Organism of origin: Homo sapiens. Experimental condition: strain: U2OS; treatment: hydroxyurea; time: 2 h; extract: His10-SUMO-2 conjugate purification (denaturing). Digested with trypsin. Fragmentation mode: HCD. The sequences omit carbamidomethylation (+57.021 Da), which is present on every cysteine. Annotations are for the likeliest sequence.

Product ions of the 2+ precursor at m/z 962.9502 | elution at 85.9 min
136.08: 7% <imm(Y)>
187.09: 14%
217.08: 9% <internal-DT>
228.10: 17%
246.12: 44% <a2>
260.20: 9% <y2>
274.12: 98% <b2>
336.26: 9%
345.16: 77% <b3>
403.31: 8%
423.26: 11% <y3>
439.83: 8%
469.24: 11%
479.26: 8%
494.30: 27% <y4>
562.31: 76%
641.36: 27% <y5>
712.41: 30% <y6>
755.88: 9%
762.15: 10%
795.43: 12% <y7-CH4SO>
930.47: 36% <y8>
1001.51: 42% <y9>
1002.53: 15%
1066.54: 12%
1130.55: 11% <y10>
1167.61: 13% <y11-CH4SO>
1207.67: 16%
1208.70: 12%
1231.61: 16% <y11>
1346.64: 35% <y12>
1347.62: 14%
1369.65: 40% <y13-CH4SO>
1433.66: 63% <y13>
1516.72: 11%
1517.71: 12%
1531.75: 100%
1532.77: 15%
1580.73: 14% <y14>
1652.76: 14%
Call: SWAFSDTEAAM[Oxidation]AFAYLK, very likely
Elemental formula: C89H125N19O27S
Monoisotopic mass: 1923.8713 Da
Mass error: +7.6 ppm
From protein: tRNA (34-2'-O)-methyltransferase regulator WDR6 (WDR6, Q9NNW5)
Organism: Homo sapiens
Precursor neutral mass: 1923.886 Da
Order not fixed by the main ion series: S1-W2, A10-M11, L16-K17